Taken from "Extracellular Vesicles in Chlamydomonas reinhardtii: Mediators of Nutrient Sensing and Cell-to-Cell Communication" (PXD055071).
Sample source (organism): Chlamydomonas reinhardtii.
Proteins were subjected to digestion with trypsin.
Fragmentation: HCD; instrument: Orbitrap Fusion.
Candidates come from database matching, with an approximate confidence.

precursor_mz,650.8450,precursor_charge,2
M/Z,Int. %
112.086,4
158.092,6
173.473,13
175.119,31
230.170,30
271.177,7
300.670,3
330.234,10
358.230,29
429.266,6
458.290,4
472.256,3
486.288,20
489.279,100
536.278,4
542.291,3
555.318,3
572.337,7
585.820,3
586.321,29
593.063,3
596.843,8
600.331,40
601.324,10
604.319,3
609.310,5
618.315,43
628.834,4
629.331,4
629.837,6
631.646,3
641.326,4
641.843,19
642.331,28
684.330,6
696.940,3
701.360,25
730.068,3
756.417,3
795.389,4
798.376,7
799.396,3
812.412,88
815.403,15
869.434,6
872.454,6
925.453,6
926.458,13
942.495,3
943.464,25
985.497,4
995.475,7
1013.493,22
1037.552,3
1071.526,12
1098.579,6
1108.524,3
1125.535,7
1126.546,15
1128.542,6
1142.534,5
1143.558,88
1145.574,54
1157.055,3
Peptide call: (tmt)-QQNPDGGSLR - secure, 99%
Theoretical neutral mass: 1299.6734 Da
Error: +1.6 ppm
Share of listed intensity explained: 60%
Cleavages seen: 8 of 9
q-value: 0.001
Source protein: ABC transporter domain-containing protein (CHLRE_07g335400v5, A8JCJ9)
Position in protein: 465-474
Species: Chlamydomonas reinhardtii
Residues whose order the peaks leave open: P4-D5
Ion assignments: 175.12 (y1), 489.28 (y5), 701.36 (y7), 815.40 (y8), 943.46 (y9), 358.23 (b1), 486.29 (b2), 600.33 (b3), 812.41 (b5), 869.43 (b6), 926.46 (b7), 1013.49 (b8), 158.09 (y1-17), 271.18 (y2-17), 472.26 (y5-17), 684.33 (y7-17), 798.38 (y8-17), 925.45 (y9-18), 795.39 (b5-17), 995.48 (b8-18), 330.23 (a1), 458.29 (a2), 572.34 (a3), 985.50 (a8), 641.84 (precursor-18(2+)), 642.33 (precursor-17(2+)), 112.09 (imm(R-17)), 230.17 (whole tag)